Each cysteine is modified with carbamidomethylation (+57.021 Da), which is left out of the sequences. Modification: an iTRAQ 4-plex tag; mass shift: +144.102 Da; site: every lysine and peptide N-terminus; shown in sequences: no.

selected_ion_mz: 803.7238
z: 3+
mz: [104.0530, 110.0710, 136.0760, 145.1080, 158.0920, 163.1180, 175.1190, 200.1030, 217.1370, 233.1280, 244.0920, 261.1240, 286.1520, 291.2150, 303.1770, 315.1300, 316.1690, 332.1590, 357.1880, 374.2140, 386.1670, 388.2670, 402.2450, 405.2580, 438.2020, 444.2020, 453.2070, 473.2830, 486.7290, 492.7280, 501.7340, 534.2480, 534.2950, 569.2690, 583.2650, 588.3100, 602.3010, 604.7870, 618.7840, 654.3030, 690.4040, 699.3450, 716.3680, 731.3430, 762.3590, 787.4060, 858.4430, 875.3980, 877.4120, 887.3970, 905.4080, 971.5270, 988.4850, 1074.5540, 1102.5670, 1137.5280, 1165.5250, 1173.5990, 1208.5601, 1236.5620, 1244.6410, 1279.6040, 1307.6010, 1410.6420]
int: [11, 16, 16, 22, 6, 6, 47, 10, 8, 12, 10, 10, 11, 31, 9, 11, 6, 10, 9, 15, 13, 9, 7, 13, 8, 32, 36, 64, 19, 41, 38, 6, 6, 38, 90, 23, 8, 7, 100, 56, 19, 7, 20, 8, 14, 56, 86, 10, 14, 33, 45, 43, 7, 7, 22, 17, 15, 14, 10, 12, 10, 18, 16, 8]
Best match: ADRDESSPYAAMLAAQDVAQR, 99%
Modifications: only the fixed ones
Elemental formula: C97[13C]3H161N30[15N]O36S
Monoisotopic mass: 2408.1512 Da
Bonds covered: 16 of 20
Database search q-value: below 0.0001
Protein match: Small ribosomal subunit protein uS11 (Rps14, P62264)
Species: Mus musculus
Neutral mass: 2408.150 Da
Residues whose order the peaks leave open: A1-D4
Assigned peaks:
b10++	618.7840
b9++	583.2650
y8+	858.4430
y4+	473.2830
y7+	787.4060
b11++	654.3030
y1+	175.1190
b7+	905.4080
y9+	971.5270
b8-H2O++	492.7280
b8++	501.7340
b7++	453.2070
b7-H2O+	887.3970
b7-H2O++	444.2020
y5+	588.3100
y10+	1102.5670
cleaved tag	145.1080
y6+	716.3680
a11+	1279.6040
a9+	1137.5280
b11+	1307.6010
Imm-Y	136.0760
b9+	1165.5250
y3+	374.2140
a7+	877.4120
y11+	1173.5990
internal AAQD	386.1670
internal PY-CO	233.1280
b10+	1236.5620
internal AQD	315.1300
Imm-M	104.0530
y2-NH3+	286.1520
internal AQ	200.1030
internal PYA	332.1590
internal QD	244.0920
y12+	1244.6410
internal PY	261.1240
a10+	1208.5601
y2+	303.1770
y3-NH3+	357.1880
b4+	602.3010
b5+	731.3430
y6-NH3+	699.3450
internal AML	316.1690
y1-NH3+	158.0920

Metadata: Organism of origin: Mus musculus. Conditions of this sample: material: sperm; itraq mix: Cmtm4 knockout and wild type. The digesting enzyme was trypsin. Acquisition was done on Q Exactive.